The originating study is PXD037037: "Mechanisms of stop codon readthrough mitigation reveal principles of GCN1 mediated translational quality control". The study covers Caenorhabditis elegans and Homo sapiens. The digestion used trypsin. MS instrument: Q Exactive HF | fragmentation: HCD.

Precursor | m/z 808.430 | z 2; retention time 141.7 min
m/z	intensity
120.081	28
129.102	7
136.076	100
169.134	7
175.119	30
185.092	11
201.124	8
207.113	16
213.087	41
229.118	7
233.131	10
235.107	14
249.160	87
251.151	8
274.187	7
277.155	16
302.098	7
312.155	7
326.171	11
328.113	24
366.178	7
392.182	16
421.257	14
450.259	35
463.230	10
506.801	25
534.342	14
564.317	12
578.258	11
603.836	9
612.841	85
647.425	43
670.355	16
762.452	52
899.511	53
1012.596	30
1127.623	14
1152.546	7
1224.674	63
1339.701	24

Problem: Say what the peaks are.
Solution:
y1 +R: 175.119
y2 +V: 274.187
y3 +F: 421.257
y4 +L: 534.342
y5 +L: 647.425
y6 +D: 762.452
y7 +H: 899.511
y7++: 450.259
y8 +L: 1012.596
y8++: 506.801
y9 +D: 1127.623
y9++: 564.317
y10 +P: 1224.674
y10++: 612.841
y11 +D: 1339.701
y11++: 670.355
b2 +YI: 277.155
b3 +D: 392.182
y10-H2O++: 603.836
a2: 249.160
int DP-CO: 185.092
int ID-CO: 201.124
int DP: 213.087
int ID: 229.118
int LH: 251.151
int IDP: 326.171
int DPD: 328.113
int DLH: 366.178
int PDLH: 463.230
int PDLHD: 578.258
immonium F: 120.081
immonium Y: 136.076

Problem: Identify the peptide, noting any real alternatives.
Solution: YIDPDLHDLLFVR - 0.99

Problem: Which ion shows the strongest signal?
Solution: The ion immonium Y accounts for m/z 136.076: the immonium ion of tyrosine.

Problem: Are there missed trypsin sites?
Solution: It has none.

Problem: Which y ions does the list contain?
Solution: y1, y2, y3, y4, y5, y6, y7, y8, y9, y10 and y11.